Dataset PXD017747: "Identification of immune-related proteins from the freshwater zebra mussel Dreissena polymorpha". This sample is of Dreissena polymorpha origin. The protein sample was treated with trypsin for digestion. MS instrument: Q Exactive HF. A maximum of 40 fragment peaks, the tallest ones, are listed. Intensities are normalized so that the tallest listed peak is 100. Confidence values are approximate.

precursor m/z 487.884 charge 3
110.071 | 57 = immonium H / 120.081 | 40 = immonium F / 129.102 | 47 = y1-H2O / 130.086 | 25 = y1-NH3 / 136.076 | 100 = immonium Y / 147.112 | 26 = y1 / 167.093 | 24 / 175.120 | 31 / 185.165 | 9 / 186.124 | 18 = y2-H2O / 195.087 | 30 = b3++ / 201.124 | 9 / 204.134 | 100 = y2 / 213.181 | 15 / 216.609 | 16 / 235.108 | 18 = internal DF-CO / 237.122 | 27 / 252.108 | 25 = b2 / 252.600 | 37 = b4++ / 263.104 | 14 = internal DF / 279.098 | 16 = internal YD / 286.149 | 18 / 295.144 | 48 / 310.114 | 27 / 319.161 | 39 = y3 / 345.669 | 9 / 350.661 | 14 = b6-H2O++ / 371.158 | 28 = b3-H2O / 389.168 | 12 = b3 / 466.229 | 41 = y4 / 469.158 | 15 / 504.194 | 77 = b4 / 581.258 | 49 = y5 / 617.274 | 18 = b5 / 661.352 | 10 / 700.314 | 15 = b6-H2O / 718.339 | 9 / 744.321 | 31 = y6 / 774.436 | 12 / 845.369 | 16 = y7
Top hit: GH[+57.0215]HDITYDFDGK [55%]; GHH[+57.0215]DITYDFDGK [15%]; none of these [30%]
Observed mass: 1460.630 Da